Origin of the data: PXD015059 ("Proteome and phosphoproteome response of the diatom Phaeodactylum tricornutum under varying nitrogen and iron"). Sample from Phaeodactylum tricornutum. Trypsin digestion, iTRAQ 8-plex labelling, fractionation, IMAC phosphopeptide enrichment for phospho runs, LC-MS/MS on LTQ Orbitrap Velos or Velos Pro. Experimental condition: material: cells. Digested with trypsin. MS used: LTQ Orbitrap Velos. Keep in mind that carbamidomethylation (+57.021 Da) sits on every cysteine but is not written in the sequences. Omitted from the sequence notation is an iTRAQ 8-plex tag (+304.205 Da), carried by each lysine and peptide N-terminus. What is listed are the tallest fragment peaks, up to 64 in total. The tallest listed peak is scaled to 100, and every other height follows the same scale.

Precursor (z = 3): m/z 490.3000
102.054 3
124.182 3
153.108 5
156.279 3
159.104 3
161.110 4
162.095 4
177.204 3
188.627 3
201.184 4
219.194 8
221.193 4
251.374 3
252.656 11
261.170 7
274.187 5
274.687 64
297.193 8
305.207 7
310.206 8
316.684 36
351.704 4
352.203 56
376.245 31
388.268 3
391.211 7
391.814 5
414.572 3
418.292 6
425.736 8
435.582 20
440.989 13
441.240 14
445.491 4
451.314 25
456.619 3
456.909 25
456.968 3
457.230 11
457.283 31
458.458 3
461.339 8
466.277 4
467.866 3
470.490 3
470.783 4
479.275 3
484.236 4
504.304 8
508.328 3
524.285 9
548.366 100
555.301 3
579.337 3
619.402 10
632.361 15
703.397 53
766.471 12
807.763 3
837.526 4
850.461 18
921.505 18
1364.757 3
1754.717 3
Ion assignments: [(451.314, "y(1) +K"), (548.366, "y(2) +P"), (274.687, "y(2)^2+"), (619.402, "y(3) +A"), (310.206, "y(3)^2+"), (766.471, "y(4) +F"), (376.245, "b(1) +A"), (504.304, "b(2) +Q"), (632.361, "b(3) +Q"), (703.397, "b(4) +A"), (850.461, "b(5) +F"), (921.505, "b(6) +A")]
Shortlist:
1. AQQAFAPK (confidence 0.90)
Modified residues: only the fixed ones; Elemental formula: C53[13C]14H109N17[15N]2O17; Monoisotopic mass: 1467.8659 Da; Cleavages seen: 7 of 7; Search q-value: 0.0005; Protein: ATP synthase subunit b, chloroplastic (atpF, A0T0E9); Residues whose order the peaks leave open: none